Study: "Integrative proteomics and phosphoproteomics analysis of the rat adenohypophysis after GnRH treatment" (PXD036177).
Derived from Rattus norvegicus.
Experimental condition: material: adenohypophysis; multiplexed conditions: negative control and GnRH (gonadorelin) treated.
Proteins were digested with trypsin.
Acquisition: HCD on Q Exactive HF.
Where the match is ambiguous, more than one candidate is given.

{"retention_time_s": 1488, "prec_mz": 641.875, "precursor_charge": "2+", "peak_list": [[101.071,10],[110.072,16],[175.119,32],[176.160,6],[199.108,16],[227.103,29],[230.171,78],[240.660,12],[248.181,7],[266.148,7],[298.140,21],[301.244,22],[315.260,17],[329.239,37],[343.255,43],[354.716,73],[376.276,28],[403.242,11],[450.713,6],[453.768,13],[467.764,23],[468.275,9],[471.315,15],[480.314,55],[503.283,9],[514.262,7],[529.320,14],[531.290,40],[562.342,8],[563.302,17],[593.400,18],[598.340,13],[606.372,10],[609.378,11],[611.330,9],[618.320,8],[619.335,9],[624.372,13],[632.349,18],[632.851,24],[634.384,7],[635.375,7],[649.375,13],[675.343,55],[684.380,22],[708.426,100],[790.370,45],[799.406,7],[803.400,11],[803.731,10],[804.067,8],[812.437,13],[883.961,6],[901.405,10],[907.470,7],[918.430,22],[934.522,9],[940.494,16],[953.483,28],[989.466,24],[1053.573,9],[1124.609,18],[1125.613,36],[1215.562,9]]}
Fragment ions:
ion	m/z
y(1)	376.28
y(3)	562.34
y(4)	649.38
y(5)	812.44
y(6)	940.49
b(1)	343.26
b(2)	471.32
b(3)	634.38
b(6)	907.47
y(4)-NH3	632.35
a(1)	315.26
imm Q	101.07
whole tag	230.17
Rank 1: (tmt)-LQYSGEK(tmt) (55%)